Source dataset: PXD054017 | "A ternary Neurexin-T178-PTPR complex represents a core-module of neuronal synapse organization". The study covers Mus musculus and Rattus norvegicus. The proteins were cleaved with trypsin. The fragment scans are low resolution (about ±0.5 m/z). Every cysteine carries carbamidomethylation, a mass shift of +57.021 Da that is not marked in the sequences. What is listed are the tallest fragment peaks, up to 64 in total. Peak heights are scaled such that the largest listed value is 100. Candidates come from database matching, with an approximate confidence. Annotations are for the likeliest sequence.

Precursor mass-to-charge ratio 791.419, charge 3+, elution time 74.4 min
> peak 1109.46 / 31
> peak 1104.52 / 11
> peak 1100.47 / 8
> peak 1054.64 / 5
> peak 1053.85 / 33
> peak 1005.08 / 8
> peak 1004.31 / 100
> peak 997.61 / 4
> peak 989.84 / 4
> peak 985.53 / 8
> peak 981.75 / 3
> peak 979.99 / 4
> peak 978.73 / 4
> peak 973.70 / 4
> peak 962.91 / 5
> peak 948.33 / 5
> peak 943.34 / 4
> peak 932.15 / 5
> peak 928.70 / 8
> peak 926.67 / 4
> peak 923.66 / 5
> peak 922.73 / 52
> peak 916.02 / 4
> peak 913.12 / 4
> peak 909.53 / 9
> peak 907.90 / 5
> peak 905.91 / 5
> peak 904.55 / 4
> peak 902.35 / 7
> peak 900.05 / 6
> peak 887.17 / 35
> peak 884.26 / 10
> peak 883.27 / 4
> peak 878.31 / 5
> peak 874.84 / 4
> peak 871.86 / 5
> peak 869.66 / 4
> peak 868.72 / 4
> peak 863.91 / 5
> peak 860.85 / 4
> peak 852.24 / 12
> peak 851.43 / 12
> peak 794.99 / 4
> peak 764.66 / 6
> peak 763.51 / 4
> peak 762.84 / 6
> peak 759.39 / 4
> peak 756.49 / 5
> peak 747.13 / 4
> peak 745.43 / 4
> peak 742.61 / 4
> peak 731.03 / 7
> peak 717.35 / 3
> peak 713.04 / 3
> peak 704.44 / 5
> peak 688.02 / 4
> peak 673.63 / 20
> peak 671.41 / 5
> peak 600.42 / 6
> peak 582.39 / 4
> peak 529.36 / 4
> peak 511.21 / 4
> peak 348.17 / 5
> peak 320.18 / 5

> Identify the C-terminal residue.
R, that is, arginine.

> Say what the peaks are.
673.63 (y11^2); 794.99 (y13^2 +QD); 851.43 (y14^2 +L); 887.17 (y15^2 +A); 922.73 (y16^2 +A); 1004.31 (y17^2 +Y); 1053.85 (y18^2 +V); 1104.52 (y19^2 +T); 529.36 (b4); 671.41 (b6 +AA); 348.17 (b3-H2O); 511.21 (b4-H2O)

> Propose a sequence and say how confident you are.
(+27.99)-HTVYAALQDFSQVTLREPLR
Reliability: fairly confident, 85%
Competing matches: another sequence or form [doubtful, 15%]

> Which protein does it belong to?
Cytoplasmic FMR1-interacting protein 1 (Cyfip1, Q7TMB8, Mus musculus), residues 478 to 497 (shared; other genes: 2).

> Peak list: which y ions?
y11, y13, y14, y15, y16, y17, y18 and y19.

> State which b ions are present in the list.
b4 and b6.